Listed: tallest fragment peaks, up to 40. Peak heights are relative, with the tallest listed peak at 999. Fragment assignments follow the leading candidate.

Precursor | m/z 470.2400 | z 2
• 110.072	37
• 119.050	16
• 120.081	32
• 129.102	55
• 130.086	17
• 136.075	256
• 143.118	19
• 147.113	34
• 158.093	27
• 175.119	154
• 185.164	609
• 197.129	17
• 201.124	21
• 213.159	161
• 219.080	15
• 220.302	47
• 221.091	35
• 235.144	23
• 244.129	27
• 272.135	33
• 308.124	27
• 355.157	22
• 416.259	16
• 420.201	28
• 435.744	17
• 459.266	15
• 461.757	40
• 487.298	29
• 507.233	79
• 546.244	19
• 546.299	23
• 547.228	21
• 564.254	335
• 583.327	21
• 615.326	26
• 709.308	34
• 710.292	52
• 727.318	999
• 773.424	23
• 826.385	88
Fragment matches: 175.119 -> y_1; 420.201 -> y_3; 507.233 -> y_4; 564.254 -> y_5; 727.318 -> y_6; 826.385 -> y_7; 213.159 -> b_2; 158.093 -> y_1-NH3; 272.135 -> y_2-NH3; 546.244 -> y_5-H2O; 547.228 -> y_5-NH3; 709.308 -> y_6-H2O; 710.292 -> y_6-NH3; 355.157 -> y_6-H2O(2+); 185.164 -> a_2; 219.080 -> internal SM; 221.091 -> internal YG; 308.124 -> internal YGS; 136.075 -> immonium Y
Match: LVYGSMNR - 0.99
Calculated monoisotopic mass: 938.4644 Da
Measured neutral mass: 938.465 Da

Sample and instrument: Sample details: organism: Homo sapiens; material: ancient dental calculus; protein fraction: insoluble (GuHCl). Digestion was done with trypsin.